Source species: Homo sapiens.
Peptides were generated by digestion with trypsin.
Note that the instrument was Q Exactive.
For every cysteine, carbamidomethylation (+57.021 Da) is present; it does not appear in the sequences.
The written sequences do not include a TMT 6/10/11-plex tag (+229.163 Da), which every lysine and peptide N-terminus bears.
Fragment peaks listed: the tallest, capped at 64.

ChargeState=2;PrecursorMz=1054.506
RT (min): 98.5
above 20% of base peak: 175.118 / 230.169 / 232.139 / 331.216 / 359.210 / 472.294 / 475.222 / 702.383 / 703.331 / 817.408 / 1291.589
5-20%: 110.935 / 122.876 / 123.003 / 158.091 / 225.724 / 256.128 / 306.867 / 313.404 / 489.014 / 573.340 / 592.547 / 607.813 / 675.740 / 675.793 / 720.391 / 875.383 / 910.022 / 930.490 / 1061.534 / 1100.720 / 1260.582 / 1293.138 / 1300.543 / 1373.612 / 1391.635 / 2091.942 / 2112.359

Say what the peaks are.
mz,ion
175.118,y1 +R
232.139,y2 +G
475.222,y4 +QD
703.331,y6 +LD
875.383,y8 +GD
1291.589,y12
359.210,b1 +E
472.294,b2 +I
573.340,b3 +T
702.383,b4 +E
817.408,b5 +N(+0.98)
930.490,b6 +L
1061.534,b7 +M
158.091,y1-NH3
331.216,a1
230.169,intact tag

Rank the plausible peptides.
EITEN(+0.98)LMATGDLDQDGR - 99%

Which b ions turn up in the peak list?
b1, b2, b3, b4, b5, b6 and b7.

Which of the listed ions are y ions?
y1, y2, y4, y6, y8 and y12.

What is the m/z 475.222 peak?
The annotation at m/z 475.222 is y4, which stands for the last 4 residues (QDGR), charge 1+.

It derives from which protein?
Plastin-2 (LCP1, P13796), residues 52 to 68.